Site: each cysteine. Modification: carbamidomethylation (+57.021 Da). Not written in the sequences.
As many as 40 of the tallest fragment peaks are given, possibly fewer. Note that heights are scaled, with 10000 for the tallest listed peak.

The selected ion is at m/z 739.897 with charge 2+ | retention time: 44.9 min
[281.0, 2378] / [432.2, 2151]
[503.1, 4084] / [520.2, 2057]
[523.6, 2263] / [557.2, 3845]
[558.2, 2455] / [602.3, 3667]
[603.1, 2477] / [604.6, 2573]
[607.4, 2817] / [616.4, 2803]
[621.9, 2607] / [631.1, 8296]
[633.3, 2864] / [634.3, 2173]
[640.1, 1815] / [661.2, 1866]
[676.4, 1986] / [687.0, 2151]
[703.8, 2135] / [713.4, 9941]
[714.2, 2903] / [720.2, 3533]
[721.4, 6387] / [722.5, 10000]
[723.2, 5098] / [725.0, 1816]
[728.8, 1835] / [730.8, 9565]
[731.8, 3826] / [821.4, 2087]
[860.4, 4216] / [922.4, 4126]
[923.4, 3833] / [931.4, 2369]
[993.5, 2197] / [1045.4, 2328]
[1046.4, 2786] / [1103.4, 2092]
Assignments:
y(5)	520.2
y(6)	633.3
y(7)	720.2
y(8)	821.4
y(9)	922.4
y(10)	993.5
y(12) 2+	602.3
y(13) 2+	631.1
b(6)	557.2
b(11)	1046.4
y(5)-NH3	503.1
a(10)	931.4
precursor-H2O 2+	730.8
Proposed peptides:
1. FAGPLATTSLSTNAK	0.98
Backbone bonds with an ion: 9 of 14 | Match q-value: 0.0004 | Measured neutral mass: 1477.779 Da | Stretches of unproven order: F1-A2, P4-L5, T12-K15

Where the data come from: The enzyme used for digestion was trypsin. Which fragmentation method? CID. Fragments were measured at unit resolution, so match them within 0.5 m/z.